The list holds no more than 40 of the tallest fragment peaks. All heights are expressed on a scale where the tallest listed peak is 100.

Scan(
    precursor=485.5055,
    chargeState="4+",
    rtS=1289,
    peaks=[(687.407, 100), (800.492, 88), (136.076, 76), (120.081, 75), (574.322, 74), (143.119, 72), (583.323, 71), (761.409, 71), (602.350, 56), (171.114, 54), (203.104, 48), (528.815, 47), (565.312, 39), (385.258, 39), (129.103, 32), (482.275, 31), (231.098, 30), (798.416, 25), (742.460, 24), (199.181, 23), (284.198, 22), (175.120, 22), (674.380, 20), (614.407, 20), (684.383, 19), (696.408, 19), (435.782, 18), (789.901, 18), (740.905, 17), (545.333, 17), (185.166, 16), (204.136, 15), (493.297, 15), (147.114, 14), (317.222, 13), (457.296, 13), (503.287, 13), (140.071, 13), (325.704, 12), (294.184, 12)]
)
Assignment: TELDNYFADKQKTPIR
Conf.: 0.99
Runners-up: none
Mods: none
Chemical formula: C86H135N23O28
Calculated mass: 1937.9847 Da
Mass error: +4.2 ppm
Matched intensity: 38%
Protein match: Heme biosynthesis protein HemY (C3Y92_03445, A0A4P6HH80)
Residues: 10-25
Observed mass: 1937.993 Da
Fragment assignments: 136.076 = Y immonium, 120.081 = F immonium, 602.350 = y10++, 203.104 = a2, 528.815 = y9++, 385.258 = y3, 231.098 = b2, 798.416 = y13++, 742.460 = y6, 175.120 = y1, 614.407 = y5, 435.782 = y7++, 789.901 = y13-NH3++, 740.905 = y12++, 493.297 = y8++
Further peaks fit a co-eluting peptide: RVPETLSEEVIGK, 3+, precursor 486.27. Ions: 147.114 = y1, 204.136 = y2, 317.222 = y3, 482.275 = b4, 545.333 = y5, 583.323 = b5, 674.380 = y6, 696.408 = b6, 761.409 = y7

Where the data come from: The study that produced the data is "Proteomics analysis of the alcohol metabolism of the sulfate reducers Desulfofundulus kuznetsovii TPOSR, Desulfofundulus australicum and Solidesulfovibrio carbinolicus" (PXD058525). Recorded for this sample: material: cells; genotype: wild type; treatment: electron donor: ethanol; dose: 20 mM; medium: sulfate basal medium with cobalt and vitamin B12; time: mid-exponential phase. Cleaved with trypsin. These are HCD spectra acquired on Orbitrap Exploris 480.